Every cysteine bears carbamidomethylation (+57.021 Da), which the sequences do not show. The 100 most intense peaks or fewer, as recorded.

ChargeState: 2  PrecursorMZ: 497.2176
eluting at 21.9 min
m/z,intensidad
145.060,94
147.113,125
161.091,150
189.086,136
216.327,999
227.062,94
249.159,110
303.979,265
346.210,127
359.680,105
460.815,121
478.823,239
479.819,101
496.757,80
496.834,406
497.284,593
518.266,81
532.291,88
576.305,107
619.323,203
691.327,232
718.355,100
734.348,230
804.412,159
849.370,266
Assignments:
y1 147.113
y3 346.210
y4 532.291
y5 619.323
y6 734.348
y7 849.370
b2 145.060
Top hit: GSDDSWAQK (0.99)
Modified residues: none
Formula: C41H60N12O17
Calculated monoisotopic mass: 992.4199 Da
Precursor mass error: +0.7 ppm
Share of listed intensity explained: 22%
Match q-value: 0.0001
Observed mass: 992.421 Da

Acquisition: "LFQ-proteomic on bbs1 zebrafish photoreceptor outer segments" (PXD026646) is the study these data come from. The sample originates from Danio rerio. Study of the role of Bbs1/BBSome in zebrafish photoreceptor outer segment protein composition. Outer segments were mechanically isolated and sucrose-gradient enriched from adult (5 month) zygotic bbs1 mutants and wild-type sibling controls (4 pooled samples each) and analysed by label-free quantitative proteomics. Sample details: material: photoreceptor outer segments (retina); genotype: bbs1 knockout; time: adult, 5 months; extract: sucrose gradient enriched outer segments. The digestion used trypsin. How were the spectra acquired? On Q Exactive HF, using HCD.